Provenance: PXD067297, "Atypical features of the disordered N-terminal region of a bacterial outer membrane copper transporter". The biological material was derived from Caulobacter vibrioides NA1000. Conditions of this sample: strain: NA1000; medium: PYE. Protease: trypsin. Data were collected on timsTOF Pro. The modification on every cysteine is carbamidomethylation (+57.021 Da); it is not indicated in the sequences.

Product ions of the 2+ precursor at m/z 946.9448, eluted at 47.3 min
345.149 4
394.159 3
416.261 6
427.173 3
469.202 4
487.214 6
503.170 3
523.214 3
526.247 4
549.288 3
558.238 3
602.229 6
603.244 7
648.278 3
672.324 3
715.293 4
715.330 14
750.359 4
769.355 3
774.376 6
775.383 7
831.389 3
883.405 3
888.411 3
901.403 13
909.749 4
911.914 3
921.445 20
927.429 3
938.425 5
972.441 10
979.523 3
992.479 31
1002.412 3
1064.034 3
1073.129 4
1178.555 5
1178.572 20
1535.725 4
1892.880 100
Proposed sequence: GGGSVEDLWAFNDEGLAR [90%]
Share of listed intensity explained: 67% | Backbone bonds with an ion: 7 of 17 | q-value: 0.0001 | Protein's organism: Caulobacter vibrioides | Precursor neutral mass: 1891.875 Da | Stretches of unproven order: G1-V5, D7-L8, N12-E14, G15-R18
Fragment matches: y4 416.261 | b6-H2O 469.202 | b6 487.214 | b8 715.330 | y7 774.376 | b9-H2O 883.405 | b9 901.403 | y8 921.445 | parent-NH3^2+ 938.425 | b10 972.441 | y9 992.479 | y10 1178.555 | y13 1535.725 | parent 1892.880